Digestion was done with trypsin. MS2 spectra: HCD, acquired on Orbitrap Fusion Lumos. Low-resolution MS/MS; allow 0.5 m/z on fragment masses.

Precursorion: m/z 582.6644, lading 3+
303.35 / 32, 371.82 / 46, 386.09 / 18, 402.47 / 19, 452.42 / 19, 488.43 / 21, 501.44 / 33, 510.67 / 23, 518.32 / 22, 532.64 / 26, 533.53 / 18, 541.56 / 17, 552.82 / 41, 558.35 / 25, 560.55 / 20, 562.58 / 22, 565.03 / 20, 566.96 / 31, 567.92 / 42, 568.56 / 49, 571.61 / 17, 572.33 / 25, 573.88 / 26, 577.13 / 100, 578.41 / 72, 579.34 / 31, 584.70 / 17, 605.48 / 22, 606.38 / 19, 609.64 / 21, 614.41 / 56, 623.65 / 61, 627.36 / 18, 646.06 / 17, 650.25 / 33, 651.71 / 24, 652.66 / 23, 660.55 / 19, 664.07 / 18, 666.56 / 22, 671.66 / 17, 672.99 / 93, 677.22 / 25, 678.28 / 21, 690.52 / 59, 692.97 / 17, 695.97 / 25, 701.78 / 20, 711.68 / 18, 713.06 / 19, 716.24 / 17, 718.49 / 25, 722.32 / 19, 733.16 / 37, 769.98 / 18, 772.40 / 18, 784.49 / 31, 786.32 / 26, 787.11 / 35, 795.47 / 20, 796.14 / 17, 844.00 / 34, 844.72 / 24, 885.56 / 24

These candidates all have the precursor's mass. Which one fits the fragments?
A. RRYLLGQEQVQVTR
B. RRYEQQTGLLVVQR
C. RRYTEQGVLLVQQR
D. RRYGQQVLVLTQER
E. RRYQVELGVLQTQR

Candidate B. A count of matched b and y ions gives 4 for A, 16 for B, 5 for C, 6 for D and 8 for E.

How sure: almost certain
Fragment annotation:
303.35 → y2+ or b4++
501.44 → y4+
566.96 → b9++
571.61 → y10++
614.41 → y5+
623.65 → b10++
672.99 → b11++
722.32 → b12++
784.49 → y7+
795.47 → y13++
885.56 → y8+